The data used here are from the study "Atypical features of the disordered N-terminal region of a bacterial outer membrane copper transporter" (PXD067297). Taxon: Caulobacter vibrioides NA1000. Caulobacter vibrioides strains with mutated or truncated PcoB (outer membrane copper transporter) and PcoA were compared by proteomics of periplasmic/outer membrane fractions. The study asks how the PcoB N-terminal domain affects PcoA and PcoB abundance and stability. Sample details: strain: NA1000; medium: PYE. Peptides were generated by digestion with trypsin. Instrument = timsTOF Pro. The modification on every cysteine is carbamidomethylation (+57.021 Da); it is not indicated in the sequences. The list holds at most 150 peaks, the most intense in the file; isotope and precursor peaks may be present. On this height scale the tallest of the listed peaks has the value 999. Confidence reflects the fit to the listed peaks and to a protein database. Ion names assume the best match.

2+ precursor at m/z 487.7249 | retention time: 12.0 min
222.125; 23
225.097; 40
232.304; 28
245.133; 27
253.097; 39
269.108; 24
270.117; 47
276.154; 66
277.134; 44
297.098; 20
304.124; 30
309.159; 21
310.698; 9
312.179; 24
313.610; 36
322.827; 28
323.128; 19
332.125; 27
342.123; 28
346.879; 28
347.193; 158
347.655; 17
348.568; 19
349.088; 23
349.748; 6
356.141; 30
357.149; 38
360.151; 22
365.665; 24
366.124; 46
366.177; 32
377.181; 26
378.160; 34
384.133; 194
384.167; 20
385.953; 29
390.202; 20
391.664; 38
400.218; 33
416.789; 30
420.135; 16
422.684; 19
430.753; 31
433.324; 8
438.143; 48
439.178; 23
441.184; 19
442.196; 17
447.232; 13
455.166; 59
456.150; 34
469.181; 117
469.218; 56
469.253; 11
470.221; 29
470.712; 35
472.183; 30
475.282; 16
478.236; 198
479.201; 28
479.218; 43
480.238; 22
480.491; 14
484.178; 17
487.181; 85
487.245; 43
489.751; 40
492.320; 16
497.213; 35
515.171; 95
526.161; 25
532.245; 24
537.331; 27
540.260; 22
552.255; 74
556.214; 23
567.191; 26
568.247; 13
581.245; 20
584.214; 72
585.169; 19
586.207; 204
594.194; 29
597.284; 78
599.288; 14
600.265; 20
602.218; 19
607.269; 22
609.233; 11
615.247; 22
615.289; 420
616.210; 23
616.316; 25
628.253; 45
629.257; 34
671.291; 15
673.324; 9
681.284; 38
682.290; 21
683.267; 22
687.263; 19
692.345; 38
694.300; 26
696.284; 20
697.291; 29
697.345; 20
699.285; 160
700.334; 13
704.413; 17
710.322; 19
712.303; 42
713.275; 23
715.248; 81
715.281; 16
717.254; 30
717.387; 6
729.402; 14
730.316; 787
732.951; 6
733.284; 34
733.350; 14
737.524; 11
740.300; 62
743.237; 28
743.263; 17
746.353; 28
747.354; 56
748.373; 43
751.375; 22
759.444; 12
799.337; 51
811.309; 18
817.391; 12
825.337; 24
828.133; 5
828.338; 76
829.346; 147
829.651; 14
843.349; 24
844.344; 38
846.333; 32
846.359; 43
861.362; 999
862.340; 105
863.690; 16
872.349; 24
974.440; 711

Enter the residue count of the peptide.
Its length is 8 residues.

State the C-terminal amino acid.
The residue is lysine (K).

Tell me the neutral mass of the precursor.
973.435 Da, calculated as (m/z − 1.00728) × 2.

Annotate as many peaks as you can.
| m/z | ion |
|---|---|
| 276.154 | y2 |
| 347.193 | y3 |
| 478.236 | y4 |
| 615.289 | y5 |
| 730.316 | y6 |
| 365.665 | y6++ |
| 861.362 | y7 |
| 245.133 | b2 |
| 497.213 | b4 |
| 628.253 | b5 |
| 699.285 | b6 |
| 828.338 | b7 |
| 597.284 | y5-H2O |
| 712.303 | y6-H2O |
| 357.149 | y6-NH3++ |
| 843.349 | y7-H2O |
| 844.344 | y7-NH3 |
| 479.201 | b4-H2O |
| 681.284 | b6-H2O |
| 469.218 | a4 |
| 600.265 | a5 |
| 479.218 | parent-NH3++ |
| 974.440 | parent |
| 269.108 | int HM |
| 332.125 | int MAE |
| 384.133 | int MDH |
| 515.171 | int MDHM |
| 470.221 | a4 isotope |
| 629.257 | b5 isotope |
| 682.290 | b6-H2O isotope |

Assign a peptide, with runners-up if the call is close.
1) LMDHMAEK (confidence 99%)